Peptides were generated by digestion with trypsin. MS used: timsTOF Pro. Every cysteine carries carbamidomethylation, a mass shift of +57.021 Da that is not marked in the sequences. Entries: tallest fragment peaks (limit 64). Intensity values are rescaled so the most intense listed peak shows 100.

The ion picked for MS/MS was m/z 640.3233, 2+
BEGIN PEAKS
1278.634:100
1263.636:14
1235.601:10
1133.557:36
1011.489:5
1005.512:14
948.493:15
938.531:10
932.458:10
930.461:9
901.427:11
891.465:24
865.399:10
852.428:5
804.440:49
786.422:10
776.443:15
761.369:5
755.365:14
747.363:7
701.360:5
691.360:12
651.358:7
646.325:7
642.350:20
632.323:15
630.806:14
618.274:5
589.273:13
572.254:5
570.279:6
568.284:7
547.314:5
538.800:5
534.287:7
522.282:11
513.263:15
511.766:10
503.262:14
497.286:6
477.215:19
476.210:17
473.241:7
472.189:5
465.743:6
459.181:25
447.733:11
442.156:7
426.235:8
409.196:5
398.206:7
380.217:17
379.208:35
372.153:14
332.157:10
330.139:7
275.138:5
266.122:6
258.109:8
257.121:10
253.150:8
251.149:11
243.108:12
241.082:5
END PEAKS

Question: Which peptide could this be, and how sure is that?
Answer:
  LHQPGTGLSGGQQ (99%)

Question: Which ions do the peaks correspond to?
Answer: int(GGQ) = 243.108, b2 = 251.149, y2-17 = 258.109, y2 = 275.138, int(SGGQ) = 330.139, y3 = 332.157, y4-17 = 372.153, b3 = 379.208, int(PGTGL) = 426.235, y5-17 = 459.181, b10-18^2+ = 465.743, y5 = 476.210, b11^2+ = 503.262, y7 = 646.325, b7 = 691.360, y8 = 747.363, a8 = 776.443, b8-18 = 786.422, b8 = 804.440, b9 = 891.465, y10 = 901.427, b10-18 = 930.461, b10 = 948.493, b11 = 1005.512, y11-18 = 1011.489, b12 = 1133.557

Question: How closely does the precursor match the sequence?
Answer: Since the calculated m/z is 640.3231, the error works out to +0.3 ppm.

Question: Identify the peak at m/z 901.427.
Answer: You are looking at y10 at m/z 901.427, which corresponds to the last 10 residues (PGTGLSGGQQ), charge 1+.

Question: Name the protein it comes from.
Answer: Phosphate import ATP-binding protein PstB (pstB, B8GYG4), residues 164 to 176.